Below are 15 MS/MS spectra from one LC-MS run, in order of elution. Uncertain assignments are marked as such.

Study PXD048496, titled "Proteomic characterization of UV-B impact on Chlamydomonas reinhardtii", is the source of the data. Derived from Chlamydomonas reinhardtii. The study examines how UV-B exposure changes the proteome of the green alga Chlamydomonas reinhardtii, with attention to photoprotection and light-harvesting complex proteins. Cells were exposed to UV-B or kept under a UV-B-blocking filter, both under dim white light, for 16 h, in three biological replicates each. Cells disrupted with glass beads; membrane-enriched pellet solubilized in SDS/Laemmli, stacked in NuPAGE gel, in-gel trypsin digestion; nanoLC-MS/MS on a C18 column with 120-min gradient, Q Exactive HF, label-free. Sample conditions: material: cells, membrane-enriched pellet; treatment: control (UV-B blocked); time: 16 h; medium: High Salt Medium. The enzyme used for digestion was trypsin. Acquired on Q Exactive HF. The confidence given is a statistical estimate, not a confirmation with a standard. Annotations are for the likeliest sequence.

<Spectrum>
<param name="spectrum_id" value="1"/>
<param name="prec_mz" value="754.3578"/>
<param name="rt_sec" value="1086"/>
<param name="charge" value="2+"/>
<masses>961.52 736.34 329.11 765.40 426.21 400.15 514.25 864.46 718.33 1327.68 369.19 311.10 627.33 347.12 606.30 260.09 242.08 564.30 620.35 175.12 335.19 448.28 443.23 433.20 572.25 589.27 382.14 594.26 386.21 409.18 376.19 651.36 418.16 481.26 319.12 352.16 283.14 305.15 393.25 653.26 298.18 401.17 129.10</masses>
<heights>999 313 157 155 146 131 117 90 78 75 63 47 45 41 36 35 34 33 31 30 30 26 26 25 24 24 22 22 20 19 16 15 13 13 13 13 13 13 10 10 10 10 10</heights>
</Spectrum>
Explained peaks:
129.10	y1-H2O
242.08	b3-H2O
260.09	b3
298.18	int PVT
319.12	a4
329.11	b4-H2O
335.19	y3
347.12	b4
400.15	b5-H2O
418.16	b5
448.28	y4
481.26	y9++
514.25	int PVTTD
627.33	int PVTTDI
765.40	y7
961.52	y9
Assignment: [Formyl]-SSGSAEPVTTDITSK
P(correct): 90%
Mods: formylation on the N-terminus; Theoretical neutral mass: 1506.7049 Da; Organism: Chlamydomonas reinhardtii; Order not fixed by the main ion series: S1-G3, P7-V8, T9-D11, T13-K15

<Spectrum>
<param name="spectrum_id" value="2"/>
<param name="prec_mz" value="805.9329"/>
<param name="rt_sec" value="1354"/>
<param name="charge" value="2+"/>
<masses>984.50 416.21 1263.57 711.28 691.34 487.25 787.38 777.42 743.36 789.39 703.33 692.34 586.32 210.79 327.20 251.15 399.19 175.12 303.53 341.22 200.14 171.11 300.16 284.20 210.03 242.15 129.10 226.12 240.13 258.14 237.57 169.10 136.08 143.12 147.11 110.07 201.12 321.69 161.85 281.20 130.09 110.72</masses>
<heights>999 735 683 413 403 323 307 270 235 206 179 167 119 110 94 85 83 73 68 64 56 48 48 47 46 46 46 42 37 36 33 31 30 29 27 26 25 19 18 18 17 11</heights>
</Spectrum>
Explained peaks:
129.10	y1-H2O
130.09	y1-NH3
143.12	a2
147.11	y1
171.11	b2
226.12	int APG
242.15	int AAV
284.20	b3
416.21	y4
487.25	y5
586.32	y6
984.50	y12
Assignment: AVLAAEAAGGAAAVAPGDK with an M+1 precursor
P(correct): 90%
Mods: none; Theoretical neutral mass: 1608.8471 Da; Organism: Chlamydomonas reinhardtii; Order not fixed by the main ion series: A1-V2, A4-A7, A8-A13, P16-D18

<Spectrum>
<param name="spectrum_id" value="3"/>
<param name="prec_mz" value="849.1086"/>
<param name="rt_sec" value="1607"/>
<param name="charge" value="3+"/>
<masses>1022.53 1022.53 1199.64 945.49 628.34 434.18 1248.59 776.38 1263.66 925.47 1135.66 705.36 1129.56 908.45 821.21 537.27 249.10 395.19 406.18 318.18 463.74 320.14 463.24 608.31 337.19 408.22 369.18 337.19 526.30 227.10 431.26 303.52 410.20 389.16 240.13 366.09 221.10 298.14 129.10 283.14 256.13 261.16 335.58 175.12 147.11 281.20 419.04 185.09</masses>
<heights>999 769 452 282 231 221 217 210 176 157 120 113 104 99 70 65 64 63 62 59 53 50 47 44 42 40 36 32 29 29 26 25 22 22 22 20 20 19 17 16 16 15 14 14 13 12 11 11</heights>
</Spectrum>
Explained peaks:
129.10	y1-H2O
147.11	y1
240.13	int APA
261.16	y3
298.14	int AEP
337.19	int PAPA
369.18	int PAAE
395.19	int PAPE
408.22	int PAPAA
463.24	y10++
463.74	y10++ iso1
537.27	int PAPAAE
628.34	y7
908.45	y10-NH3
925.47	y10
1022.53	y11
Assignment: AIPAPAPAAEPAAPAPEPPAEPAAQGGK with an M+1 precursor
P(correct): 60%
Runners-up: another sequence or form (confidence 40%)

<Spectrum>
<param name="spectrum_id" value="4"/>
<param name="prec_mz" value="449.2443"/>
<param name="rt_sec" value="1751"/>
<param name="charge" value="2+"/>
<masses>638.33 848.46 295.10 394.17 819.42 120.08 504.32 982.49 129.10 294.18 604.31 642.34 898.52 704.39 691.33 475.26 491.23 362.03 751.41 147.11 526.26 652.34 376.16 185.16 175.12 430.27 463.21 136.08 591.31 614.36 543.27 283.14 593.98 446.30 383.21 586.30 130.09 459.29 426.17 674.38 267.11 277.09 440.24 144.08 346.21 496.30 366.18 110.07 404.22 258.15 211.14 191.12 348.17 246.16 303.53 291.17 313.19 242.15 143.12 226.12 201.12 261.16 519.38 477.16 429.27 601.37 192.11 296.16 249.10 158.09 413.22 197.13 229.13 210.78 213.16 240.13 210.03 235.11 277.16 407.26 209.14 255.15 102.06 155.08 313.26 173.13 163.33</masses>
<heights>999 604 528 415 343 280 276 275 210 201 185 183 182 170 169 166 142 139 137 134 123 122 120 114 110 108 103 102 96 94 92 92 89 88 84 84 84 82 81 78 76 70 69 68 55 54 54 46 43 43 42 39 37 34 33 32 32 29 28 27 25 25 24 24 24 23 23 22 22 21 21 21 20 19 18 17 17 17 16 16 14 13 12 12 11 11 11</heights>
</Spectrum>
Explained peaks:
102.06	immonium E
110.07	immonium H
120.08	immonium F
129.10	y1-H2O
130.09	y1-NH3
147.11	y1
267.11	a2
277.09	b2-H2O
277.16	y2-NH3
294.18	y2
295.10	b2
366.18	a3
376.16	b3-H2O
394.17	b3
407.26	y3
440.24	p-H2O++
491.23	b4
504.32	y4
586.30	b5-H2O
604.31	b5
Assignment: [Formyl]-EHVPLFK
P(correct): 75%
Runners-up: another sequence or form (confidence 25%)

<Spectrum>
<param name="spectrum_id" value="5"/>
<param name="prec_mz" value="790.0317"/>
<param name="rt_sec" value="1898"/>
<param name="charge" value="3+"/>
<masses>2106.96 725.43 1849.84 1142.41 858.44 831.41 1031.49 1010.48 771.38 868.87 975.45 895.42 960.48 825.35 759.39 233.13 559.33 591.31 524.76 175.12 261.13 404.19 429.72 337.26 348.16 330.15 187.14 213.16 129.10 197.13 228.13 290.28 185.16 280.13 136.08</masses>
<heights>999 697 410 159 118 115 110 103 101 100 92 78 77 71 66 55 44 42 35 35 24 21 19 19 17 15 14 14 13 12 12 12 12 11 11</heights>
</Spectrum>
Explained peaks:
175.12	y1
185.16	int VL-CO
197.13	b2-CH4SO
213.16	int VL
233.13	a2
261.13	b2
330.15	b3-H2O
348.16	b3
429.72	y7++
559.33	y4
825.35	y14++
858.44	y7
868.87	y15++
1010.48	y18++
1849.84	y16
2106.96	y19
Assignment: M[Oxidation]ISAVLSC[Carbamidomethyl]ATNETDSPDLRDR with an M+1 precursor
P(correct): 90%
Mods: oxidation on M1 and carbamidomethylation on C8; Theoretical neutral mass: 2366.0842 Da; Organism: Chlamydomonas reinhardtii; Order not fixed by the main ion series: M1-I2, A4-V5, C8-D14, S15-D17, L18-D20

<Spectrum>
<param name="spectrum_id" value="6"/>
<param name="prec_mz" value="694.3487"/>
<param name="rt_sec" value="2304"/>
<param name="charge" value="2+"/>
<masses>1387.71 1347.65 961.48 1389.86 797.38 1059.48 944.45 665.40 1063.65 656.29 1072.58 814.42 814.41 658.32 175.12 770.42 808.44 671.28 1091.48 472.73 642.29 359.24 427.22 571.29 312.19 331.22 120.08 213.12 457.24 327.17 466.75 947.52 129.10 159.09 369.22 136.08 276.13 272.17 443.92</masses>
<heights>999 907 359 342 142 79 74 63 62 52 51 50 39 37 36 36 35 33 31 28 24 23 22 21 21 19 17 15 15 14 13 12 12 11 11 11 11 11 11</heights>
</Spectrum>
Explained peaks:
120.08	immonium F
175.12	y1
213.12	b2
312.19	b3
331.22	y2
427.22	b4
472.73	y7-NH3++
571.29	y4-NH3
797.38	y6-NH3
814.42	y6
944.45	y7-NH3
961.48	y7
1059.48	y8-NH3
Assignment: [Formyl]-ALVDFPEQERR
P(correct): 85%
Runners-up: another sequence or form (confidence 15%)
Mods: formylation on the N-terminus; Theoretical neutral mass: 1386.6892 Da; Organism: Chlamydomonas reinhardtii; Order not fixed by the main ion series: A1-L2, P6-E9

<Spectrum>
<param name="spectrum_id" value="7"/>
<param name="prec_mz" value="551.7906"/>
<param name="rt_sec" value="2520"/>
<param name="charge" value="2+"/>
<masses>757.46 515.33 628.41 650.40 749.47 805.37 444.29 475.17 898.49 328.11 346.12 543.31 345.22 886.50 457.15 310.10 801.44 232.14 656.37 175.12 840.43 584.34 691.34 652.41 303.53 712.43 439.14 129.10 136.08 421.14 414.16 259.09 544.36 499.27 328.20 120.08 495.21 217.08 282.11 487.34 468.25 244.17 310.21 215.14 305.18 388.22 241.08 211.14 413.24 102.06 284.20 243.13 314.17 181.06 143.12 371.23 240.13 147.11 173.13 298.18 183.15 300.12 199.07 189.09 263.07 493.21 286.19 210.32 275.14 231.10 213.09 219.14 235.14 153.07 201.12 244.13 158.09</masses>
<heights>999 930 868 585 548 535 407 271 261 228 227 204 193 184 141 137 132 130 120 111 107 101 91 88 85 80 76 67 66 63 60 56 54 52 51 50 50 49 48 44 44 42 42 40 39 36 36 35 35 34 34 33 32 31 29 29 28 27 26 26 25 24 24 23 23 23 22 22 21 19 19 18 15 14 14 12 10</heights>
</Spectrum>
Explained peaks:
102.06	immonium E
158.09	y1-NH3
175.12	y1
189.09	a2
199.07	b2-H2O
213.09	int TE-H2O
215.14	int EL-CO
217.08	b2
231.10	int TE
232.14	y2
241.08	int EE-H2O
243.13	int EL
259.09	int EE
284.20	int LAV
314.17	int ELA
328.11	b3-H2O
328.20	y3-NH3
345.22	y3
346.12	b3
444.29	y4
457.15	b4-H2O
475.17	b4
515.33	y5
628.41	y6
757.46	y7
886.50	y8
Assignment: [Formyl]-STEELAVIGR
P(correct): 85%
Runners-up: another sequence or form (confidence 15%)
Mods: formylation on the N-terminus; Theoretical neutral mass: 1101.5666 Da; Organism: Chlamydomonas reinhardtii; Order not fixed by the main ion series: S1-T2

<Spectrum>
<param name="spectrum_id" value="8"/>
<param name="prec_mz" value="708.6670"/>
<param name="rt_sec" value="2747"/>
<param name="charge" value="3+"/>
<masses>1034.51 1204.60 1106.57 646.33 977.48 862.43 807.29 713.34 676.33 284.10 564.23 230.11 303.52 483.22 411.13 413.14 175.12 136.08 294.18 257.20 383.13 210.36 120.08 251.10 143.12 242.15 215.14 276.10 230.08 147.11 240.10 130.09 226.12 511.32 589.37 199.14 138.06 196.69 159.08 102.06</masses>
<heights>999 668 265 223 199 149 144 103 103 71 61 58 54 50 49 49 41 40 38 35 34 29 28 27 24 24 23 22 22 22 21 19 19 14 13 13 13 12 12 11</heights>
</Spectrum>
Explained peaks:
120.08	immonium F
130.09	y1-NH3
147.11	y1
159.08	b2
230.08	int GDG
230.11	b3
242.15	int GIA
276.10	int GW[Dioxidation]
294.18	y2
646.33	y6
807.29	b9
977.48	y8
1034.51	y9
1204.60	y11
Assignment: TGAM[Oxidation]NSGDGIAVGW[Dioxidation]LGHASFK
P(correct): 40%
Runners-up: another sequence or form (confidence 60%)

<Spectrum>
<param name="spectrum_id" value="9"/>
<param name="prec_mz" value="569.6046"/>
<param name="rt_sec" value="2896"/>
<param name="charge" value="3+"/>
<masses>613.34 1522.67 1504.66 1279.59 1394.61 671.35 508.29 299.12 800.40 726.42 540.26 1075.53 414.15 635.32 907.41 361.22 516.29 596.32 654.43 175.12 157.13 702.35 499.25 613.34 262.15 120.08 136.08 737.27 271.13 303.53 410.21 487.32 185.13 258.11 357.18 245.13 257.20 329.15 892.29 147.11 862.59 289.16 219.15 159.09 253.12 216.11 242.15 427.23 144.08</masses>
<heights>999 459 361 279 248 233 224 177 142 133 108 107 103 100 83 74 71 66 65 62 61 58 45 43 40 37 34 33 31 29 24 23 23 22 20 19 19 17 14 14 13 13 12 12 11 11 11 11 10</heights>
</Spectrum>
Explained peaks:
120.08	immonium F
136.08	immonium Y
157.13	a2
175.12	y1
185.13	b2
242.15	int LQ
245.13	y2-NH3
258.11	int DAA
262.15	y2
357.18	int LQD
361.22	y3
499.25	b5
508.29	y4
671.35	y5
800.40	y6
907.41	b9
1279.59	y11
1394.61	y12
1504.66	y13-H2O
1522.67	y13
Assignment: ALQDAALSDEYFVSR with a sodium ion in place of a proton (+21.982 Da) (unlocalised)
P(correct): 90%
Organism: Chlamydomonas reinhardtii

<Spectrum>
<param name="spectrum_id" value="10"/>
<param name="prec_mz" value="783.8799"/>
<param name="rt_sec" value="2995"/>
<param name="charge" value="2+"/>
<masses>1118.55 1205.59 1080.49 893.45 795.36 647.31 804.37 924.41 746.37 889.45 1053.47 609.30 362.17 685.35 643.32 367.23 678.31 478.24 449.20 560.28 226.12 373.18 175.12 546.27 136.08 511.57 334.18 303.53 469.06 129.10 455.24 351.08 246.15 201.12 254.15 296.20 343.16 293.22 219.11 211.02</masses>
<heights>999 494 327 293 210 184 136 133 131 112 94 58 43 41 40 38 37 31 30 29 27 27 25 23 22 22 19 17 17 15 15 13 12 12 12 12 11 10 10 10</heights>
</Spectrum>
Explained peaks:
136.08	immonium Y
175.12	y1
201.12	int IS
226.12	int PQ
334.18	a3
362.17	b3
373.18	int PQF
449.20	b4
647.31	y5
746.37	y6
893.45	y7
1118.55	y9
1205.59	y10
Assignment: [Formyl]-GYISPQFVTNQER
P(correct): 85%
Runners-up: another sequence or form (confidence 15%)
Mods: formylation on the N-terminus; Theoretical neutral mass: 1565.7474 Da; Order not fixed by the main ion series: G1-I3, P5-Q6, T9-E12

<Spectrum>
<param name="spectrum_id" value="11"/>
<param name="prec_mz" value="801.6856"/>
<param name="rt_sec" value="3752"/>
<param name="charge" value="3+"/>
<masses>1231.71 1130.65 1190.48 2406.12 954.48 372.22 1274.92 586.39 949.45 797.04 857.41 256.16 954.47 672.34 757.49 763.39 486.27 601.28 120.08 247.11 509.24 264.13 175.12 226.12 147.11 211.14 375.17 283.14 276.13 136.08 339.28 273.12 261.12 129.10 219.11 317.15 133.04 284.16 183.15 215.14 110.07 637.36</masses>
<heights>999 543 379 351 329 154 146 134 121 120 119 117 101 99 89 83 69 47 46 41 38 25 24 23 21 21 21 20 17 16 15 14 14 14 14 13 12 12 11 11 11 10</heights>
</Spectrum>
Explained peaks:
110.07	immonium H
120.08	immonium F
129.10	y1-H2O
133.04	immonium C(cam)
147.11	y1
219.11	a2
226.12	int PGA
247.11	b2
283.14	int PAN
372.22	y4
375.17	b3
486.27	y5
672.34	y6
954.48	y9
1190.48	b10
Assignment: [Formyl]-AFQFTDEHGEVC[Carbamidomethyl]PANWNPGAK
P(correct): 40%
Runners-up: another sequence or form (confidence 60%)

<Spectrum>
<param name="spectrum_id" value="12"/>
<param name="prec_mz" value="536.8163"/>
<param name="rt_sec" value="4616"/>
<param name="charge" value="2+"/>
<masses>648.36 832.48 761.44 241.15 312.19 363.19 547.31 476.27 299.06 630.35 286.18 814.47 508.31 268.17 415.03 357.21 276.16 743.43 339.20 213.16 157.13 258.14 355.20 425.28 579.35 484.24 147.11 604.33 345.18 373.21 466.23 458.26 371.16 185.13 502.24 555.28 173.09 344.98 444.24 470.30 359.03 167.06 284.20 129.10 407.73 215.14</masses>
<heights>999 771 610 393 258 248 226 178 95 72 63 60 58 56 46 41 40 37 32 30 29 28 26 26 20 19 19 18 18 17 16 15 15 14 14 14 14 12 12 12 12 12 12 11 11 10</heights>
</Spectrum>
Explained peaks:
129.10	y1-H2O
147.11	y1
157.13	int AI-CO
173.09	int TA
185.13	int AI
213.16	a2
215.14	int IT
241.15	b2
258.14	y2-H2O
268.17	int AIT-H2O
276.16	y2
284.20	a3
286.18	int AIT
312.19	b3
345.18	y3-H2O
357.21	int AITA
363.19	y3
373.21	int TALS
407.73	y8-H2O++
425.28	b4
458.26	y4-H2O
476.27	y4
508.31	b5-H2O
547.31	y5
579.35	b6-H2O
630.35	y6-H2O
648.36	y6
743.43	y7-H2O
761.44	y7
814.47	y8-H2O
832.48	y8
Assignment: [Formyl]-IVAITALSEK
P(correct): 80%
Runners-up: another sequence or form (confidence 20%)

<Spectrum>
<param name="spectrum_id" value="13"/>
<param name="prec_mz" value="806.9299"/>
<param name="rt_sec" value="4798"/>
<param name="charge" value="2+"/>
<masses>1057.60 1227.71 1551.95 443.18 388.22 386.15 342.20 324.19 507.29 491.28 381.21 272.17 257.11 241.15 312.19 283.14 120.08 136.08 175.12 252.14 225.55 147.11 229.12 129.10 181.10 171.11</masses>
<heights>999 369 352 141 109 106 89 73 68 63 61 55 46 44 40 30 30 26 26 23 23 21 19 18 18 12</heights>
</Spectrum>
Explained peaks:
129.10	y1-H2O
147.11	y1
171.11	int GI
229.12	a2
257.11	b2
386.15	b3
388.22	y4
443.18	b4
1057.60	y10
1227.71	y12
Assignment: [Formyl]-DLEGISEALRIPGSK
P(correct): 35%
Runners-up: another sequence or form (confidence 65%)

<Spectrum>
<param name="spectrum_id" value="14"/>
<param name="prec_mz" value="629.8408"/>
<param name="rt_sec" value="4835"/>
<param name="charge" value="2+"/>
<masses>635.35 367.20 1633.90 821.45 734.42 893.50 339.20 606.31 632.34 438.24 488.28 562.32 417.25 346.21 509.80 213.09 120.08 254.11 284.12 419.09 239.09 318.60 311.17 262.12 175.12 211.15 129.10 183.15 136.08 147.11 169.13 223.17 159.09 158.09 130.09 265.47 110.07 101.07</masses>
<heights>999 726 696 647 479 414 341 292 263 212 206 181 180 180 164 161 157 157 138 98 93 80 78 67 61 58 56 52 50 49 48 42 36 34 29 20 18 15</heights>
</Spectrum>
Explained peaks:
120.08	immonium F
129.10	y1-H2O
130.09	y1-NH3
147.11	y1
254.11	b3
339.20	a4
346.21	y4
367.20	b4
417.25	y5
438.24	b5
488.28	y6
606.31	b7-H2O
635.35	y7
734.42	y8
821.45	y9
Assignment: VN[Ammonia-loss]GLASVFAAGAAK
P(correct): 70%
Runners-up: another sequence or form (confidence 30%)

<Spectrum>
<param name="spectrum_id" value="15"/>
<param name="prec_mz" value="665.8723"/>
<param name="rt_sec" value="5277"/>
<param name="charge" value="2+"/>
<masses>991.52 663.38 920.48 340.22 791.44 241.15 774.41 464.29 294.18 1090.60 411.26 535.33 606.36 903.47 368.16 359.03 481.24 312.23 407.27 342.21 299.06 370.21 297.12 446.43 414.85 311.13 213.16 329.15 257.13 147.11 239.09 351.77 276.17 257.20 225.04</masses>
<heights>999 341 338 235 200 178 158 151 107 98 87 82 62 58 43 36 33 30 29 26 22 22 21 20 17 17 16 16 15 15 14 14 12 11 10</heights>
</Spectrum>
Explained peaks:
147.11	y1
213.16	a2
241.15	b2
257.13	int QGA
276.17	y2-H2O
294.18	y2
311.13	int AEQ-H2O
312.23	a3
329.15	int AEQ
340.22	b3
407.27	y3
411.26	b4
464.29	y4
535.33	y5
606.36	y6
663.38	y7
774.41	y8-NH3
791.44	y8
903.47	y9-NH3
920.48	y9
991.52	y10
1090.60	y11
Assignment: [Formyl]-VLVAEQGAAGLFK
P(correct): 85%
Runners-up: another sequence or form (confidence 15%)
Mods: formylation on the N-terminus; Theoretical neutral mass: 1329.7293 Da; Organism: Chlamydomonas reinhardtii; Order not fixed by the main ion series: V1-L2